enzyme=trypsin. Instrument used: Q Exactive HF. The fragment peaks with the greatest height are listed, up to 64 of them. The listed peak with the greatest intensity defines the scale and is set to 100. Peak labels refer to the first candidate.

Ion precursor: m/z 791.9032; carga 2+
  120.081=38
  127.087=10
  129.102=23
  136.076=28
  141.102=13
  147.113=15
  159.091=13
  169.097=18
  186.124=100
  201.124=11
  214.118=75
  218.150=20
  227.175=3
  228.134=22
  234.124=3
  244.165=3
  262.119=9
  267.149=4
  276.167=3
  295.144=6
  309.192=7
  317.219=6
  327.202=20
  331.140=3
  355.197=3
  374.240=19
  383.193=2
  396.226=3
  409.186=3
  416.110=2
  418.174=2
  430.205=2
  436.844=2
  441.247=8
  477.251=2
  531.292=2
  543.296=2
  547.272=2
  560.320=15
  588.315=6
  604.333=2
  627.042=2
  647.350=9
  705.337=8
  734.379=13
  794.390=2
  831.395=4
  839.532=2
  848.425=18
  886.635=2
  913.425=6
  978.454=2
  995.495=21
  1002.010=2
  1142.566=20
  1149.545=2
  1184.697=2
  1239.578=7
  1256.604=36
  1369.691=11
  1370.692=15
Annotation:
120.081: Imm-F
129.102: y1-H2O+
147.113: y1+
159.091: Imm-W
186.124: a2+
201.124: y2-NH3+
214.118: b2+
218.150: y2+
228.134: int LN
234.124: int NF-CO
262.119: int NF
267.149: int FF-CO
295.144: int FF
309.192: b3-H2O+
317.219: y3+
327.202: b3+
331.140: int SWG
374.240: y4+
409.186: int NFF
418.174: int SSWG
441.247: b4+
543.296: y5-NH3+
560.320: y5+
588.315: b5+
647.350: y6+
734.379: y7+
831.395: y8-NH3+
848.425: y8+
995.495: y9+
1142.566: y10+
1239.578: y11-NH3+
1256.604: y11+
1369.691: y12+
1370.692: y12+ M+1
Best hit: NVLNFFNSSWGVAK
Probability: 99%
PTMs: none | Mass error: -1.3 ppm | Backbone bonds with an ion: 12 of 13 | Precursor neutral mass: 1581.792 Da | Order not fixed by the main ion series: N1-V2